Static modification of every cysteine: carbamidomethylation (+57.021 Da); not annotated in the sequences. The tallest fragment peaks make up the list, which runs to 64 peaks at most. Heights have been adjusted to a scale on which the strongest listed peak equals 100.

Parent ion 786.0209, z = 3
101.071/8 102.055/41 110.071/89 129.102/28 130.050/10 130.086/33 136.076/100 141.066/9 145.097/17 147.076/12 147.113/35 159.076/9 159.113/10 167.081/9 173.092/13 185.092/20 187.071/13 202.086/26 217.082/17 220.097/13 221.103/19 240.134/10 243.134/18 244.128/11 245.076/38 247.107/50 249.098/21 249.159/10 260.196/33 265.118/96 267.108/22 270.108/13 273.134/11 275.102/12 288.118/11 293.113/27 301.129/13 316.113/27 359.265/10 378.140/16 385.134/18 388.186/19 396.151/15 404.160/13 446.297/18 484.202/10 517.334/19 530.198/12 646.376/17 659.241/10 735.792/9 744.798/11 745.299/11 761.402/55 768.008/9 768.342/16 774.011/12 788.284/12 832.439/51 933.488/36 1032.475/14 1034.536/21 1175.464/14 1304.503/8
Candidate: EYLEEHYNDETTADEASVLK
Reliability: 99%
Elemental formula: C101H150N24O41
Matched intensity: 76%
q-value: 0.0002
Protein match: Proteasome subunit alpha type (bma-pas-4, A0A0I9NAI0)
Taxon: Brugia malayi
Residues whose order the peaks leave open: E1-Y2, L3-E10
Peak annotations:
101.071/8[none] 102.055/41[a1] 110.071/89[Imm-H] 129.102/28[y1-18] 130.050/10[none] 130.086/33[y1-17] 136.076/100[Imm-Y] 141.066/9[internal AS-18] 145.097/17[internal TA-28] 147.076/12[none] 147.113/35[y1] 159.076/9[internal AS] 159.113/10[none] 167.081/9[none] 173.092/13[internal TA] 185.092/20[none] 187.071/13[internal AD] 202.086/26[none] 217.082/17[internal DE-28] 220.097/13[none] 221.103/19[none] 240.134/10[none] 243.134/18[internal LE] 244.128/11[none] 245.076/38[internal DE] 247.107/50[none] 249.098/21[internal EH-18] 249.159/10[none] 260.196/33[y2] 265.118/96[a2] 267.108/22[internal EH] 270.108/13[internal TAD-18] 273.134/11[internal HY-28] 275.102/12[b2-18] 288.118/11[internal TAD] 293.113/27[b2] 301.129/13[internal HY] 316.113/27[internal ADE] 359.265/10[y3] 378.140/16[internal EEH-18] 385.134/18[none] 388.186/19[b3-18] 396.151/15[internal EEH] 404.160/13[none] 446.297/18[y4] 484.202/10[none] 517.334/19[y5] 530.198/12[internal HYND] 646.376/17[y6] 659.241/10[none] 735.792/9[none] 744.798/11[none] 745.299/11[none] 761.402/55[y7] 768.008/9[none] 768.342/16[none] 774.011/12[none] 788.284/12[none] 832.439/51[y8] 933.488/36[y9] 1032.475/14[y18^2] 1034.536/21[y10] 1175.464/14[b9-18] 1304.503/8[b10-18]

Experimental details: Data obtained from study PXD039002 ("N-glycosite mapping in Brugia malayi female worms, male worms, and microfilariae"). The sample is from Brugia malayi. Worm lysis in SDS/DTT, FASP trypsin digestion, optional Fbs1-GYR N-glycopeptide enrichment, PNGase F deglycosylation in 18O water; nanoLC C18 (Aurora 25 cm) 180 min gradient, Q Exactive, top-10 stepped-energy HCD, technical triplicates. The sample: material: microfilariae; time: microfilariae; treatment: PNGase F deglycosylation in 18O water; extract: total tryptic peptides (no enrichment). Protease: trypsin. Note that the data were acquired on Q Exactive with HCD fragmentation.